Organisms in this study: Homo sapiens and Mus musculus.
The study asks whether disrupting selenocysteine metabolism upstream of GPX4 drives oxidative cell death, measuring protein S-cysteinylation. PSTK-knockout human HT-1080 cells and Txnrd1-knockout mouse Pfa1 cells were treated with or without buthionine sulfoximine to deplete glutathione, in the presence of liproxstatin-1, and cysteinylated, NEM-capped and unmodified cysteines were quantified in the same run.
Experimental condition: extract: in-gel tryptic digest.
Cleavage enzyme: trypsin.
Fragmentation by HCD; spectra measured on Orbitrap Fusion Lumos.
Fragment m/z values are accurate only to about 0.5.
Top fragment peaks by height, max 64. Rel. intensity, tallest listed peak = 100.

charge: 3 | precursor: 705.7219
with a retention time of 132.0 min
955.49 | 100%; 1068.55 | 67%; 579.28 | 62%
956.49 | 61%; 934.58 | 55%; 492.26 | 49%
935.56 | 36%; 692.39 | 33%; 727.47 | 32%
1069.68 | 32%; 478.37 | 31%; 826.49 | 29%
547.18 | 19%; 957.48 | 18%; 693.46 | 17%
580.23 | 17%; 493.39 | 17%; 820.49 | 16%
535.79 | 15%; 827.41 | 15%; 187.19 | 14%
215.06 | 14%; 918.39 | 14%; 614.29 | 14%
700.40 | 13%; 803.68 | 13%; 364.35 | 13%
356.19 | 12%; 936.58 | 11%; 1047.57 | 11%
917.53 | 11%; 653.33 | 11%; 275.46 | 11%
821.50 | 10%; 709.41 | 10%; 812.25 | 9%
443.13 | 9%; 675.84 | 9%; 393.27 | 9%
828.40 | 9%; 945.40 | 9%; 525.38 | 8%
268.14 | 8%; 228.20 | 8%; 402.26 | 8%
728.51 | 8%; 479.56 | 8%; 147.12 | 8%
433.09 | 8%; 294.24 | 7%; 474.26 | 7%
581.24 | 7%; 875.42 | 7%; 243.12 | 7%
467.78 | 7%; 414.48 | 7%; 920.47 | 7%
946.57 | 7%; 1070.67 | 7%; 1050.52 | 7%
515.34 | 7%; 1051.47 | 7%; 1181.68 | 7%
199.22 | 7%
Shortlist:
- (ac)-FLSHSLVELLNQISPTFK - toss-up, 40%
- another sequence or form - toss-up, 60%
Precursor neutral mass: 2114.144 Da
Annotation:
955.49 b8
1068.55 b9
579.28 y5
956.49 b8 M+1
934.58 y8
492.26 y4
935.56 y8 M+1
692.39 y6
727.47 b6
1069.68 b9 M+1
478.37 b8 2+
826.49 b7
693.46 y6 M+1
580.23 y5 M+1
493.39 y4 M+1
820.49 y7
827.41 b7 M+1
614.29 b5
803.68 b14-H2O 2+
364.35 b6 2+
1047.57 y9
917.53 y8-NH3
821.50 y7 M+1
709.41 b6-H2O
812.25 b14 2+
728.51 b6 M+1
147.12 y1
294.24 y2
474.26 y4-H2O
467.78 y8 2+
1050.52 b9-H2O
515.34 y9-H2O 2+
1181.68 b10